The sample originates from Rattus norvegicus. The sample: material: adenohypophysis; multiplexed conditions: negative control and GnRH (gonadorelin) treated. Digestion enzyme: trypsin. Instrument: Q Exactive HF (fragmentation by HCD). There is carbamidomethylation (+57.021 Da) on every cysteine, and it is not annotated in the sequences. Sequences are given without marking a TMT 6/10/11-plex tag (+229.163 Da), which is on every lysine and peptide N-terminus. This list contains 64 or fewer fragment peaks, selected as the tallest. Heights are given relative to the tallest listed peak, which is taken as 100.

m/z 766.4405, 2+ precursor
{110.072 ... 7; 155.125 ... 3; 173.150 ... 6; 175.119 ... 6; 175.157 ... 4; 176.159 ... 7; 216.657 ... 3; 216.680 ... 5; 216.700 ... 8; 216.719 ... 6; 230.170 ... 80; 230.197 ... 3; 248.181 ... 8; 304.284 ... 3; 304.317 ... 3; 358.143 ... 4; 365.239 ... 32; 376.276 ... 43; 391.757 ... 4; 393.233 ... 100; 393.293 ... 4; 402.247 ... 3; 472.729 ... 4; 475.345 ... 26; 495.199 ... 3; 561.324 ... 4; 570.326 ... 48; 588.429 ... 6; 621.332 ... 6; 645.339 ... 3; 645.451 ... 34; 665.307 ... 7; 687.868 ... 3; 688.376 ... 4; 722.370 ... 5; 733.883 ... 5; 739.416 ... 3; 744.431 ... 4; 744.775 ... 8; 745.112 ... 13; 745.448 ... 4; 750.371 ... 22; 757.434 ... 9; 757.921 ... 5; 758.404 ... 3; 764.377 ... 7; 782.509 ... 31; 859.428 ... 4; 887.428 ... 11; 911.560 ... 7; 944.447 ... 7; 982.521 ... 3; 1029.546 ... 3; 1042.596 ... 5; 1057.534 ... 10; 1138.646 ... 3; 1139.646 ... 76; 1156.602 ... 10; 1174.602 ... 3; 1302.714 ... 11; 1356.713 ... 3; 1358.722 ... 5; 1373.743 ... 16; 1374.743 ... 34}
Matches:
* YPMEHGIVK, 99%
Monoisotopic mass: 1530.8634 Da
Matched intensity: 74%
From protein: Alpha-centractin (Actr1a, P85515)
Order not shown by the fragments: none
Annotated peaks: [(110.07, "immonium H"), (230.17, "cleaved tag"), (358.14, "int PME"), (365.24, "a1"), (376.28, "y1"), (391.76, "y5++"), (393.23, "b1"), (472.73, "b6++"), (475.35, "y2"), (495.20, "int PMEH"), (561.32, "y8-H2O++"), (570.33, "y8++"), (588.43, "y3"), (621.33, "b3"), (645.45, "y4"), (665.31, "int PMEHGI"), (750.37, "b4"), (757.43, "precursor-H2O++"), (757.92, "precursor-NH3++"), (782.51, "y5"), (887.43, "b5"), (911.56, "y6"), (944.45, "b6"), (1029.55, "a7"), (1042.60, "y7"), (1057.53, "b7"), (1139.65, "y8"), (1156.60, "b8")]